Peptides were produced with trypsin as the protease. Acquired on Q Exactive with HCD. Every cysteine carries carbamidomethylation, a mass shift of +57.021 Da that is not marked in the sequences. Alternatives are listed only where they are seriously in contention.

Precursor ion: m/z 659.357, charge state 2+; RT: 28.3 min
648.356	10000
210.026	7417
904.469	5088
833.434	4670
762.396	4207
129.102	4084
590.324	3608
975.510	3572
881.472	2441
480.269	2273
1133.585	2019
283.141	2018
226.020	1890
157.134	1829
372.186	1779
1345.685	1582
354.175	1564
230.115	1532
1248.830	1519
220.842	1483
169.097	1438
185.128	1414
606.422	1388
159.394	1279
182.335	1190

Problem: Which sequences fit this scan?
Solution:
1. ALSAAAANPAPHAR (prob. 0.99)

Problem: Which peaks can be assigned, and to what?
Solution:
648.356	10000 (y6+)
210.026	7417 (unassigned)
904.469	5088 (y9+)
833.434	4670 (y8+)
762.396	4207 (y7+)
129.102	4084 (unassigned)
590.324	3608 (unassigned)
975.510	3572 (y10+)
881.472	2441 (unassigned)
480.269	2273 (y4+)
1133.585	2019 (y12+)
283.141	2018 (int. ANP)
226.020	1890 (unassigned)
157.134	1829 (a2+)
372.186	1779 (unassigned)
1345.685	1582 (unassigned)
354.175	1564 (int. AANP)
230.115	1532 (int. SAA)
1248.830	1519 (unassigned)
220.842	1483 (unassigned)
169.097	1438 (int. PA)
185.128	1414 (b2+)
606.422	1388 (unassigned)
159.394	1279 (unassigned)
182.335	1190 (unassigned)

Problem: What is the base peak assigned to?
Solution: Peak at m/z 648.356, assigned y6+: the last 6 residues (PAPHAR), charge 1+.

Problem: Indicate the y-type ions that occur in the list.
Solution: y4, y6, y7, y8, y9, y10 and y12.

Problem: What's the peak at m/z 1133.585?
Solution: m/z 1133.585, ion y12+, the last 12 residues (SAAAANPAPHAR), charge 1+.